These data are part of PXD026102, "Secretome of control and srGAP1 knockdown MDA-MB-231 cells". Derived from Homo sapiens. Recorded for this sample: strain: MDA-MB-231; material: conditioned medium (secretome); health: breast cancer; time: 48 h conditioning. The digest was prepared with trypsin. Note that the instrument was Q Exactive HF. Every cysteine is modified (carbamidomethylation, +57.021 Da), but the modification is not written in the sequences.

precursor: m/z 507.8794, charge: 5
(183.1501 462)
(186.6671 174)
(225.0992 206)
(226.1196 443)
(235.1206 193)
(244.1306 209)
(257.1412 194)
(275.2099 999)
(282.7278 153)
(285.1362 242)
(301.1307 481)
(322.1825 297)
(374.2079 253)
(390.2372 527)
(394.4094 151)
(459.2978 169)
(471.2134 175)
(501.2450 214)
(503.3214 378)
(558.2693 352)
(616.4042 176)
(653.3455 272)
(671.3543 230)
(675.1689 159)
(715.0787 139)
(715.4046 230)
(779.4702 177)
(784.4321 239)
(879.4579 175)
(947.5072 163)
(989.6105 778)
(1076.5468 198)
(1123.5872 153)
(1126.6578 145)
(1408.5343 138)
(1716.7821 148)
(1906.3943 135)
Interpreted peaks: y(2) = 275.2099; int. PLY = 374.2079; y(3) = 390.2372; int. WFH = 471.2134; int. LYHS = 501.2450; y(4) = 503.3214; y(5) = 616.4042; int. PLYLLD = 715.4046; y(6) = 779.4702; b(8) = 947.5072; y(8) = 989.6105; b(9) = 1076.5468; y(9) = 1126.6578
Candidates:
- YGLYHSLLEWFHPLYLLDKK, 0.90
Modified residues: none; Precursor error: +9.6 ppm; Explained intensity: 44%; Bond coverage: 9 of 19; Protein match: Tissue alpha-L-fucosidase (FUCA1, P04066); Protein positions: 179-198; Measured neutral mass: 2534.361 Da